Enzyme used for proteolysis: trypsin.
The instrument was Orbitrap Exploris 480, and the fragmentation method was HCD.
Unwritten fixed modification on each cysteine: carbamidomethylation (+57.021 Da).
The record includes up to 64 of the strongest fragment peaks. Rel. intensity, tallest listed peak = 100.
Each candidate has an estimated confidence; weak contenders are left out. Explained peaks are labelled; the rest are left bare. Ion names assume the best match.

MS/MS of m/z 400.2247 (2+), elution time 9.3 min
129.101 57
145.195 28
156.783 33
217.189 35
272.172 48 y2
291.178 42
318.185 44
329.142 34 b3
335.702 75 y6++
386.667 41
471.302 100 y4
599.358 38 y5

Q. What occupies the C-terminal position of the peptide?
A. Arginine (R)

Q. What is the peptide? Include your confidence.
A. (ac)-SAQAKPR - 99%

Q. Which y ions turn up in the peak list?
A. y2, y4, y5 and y6.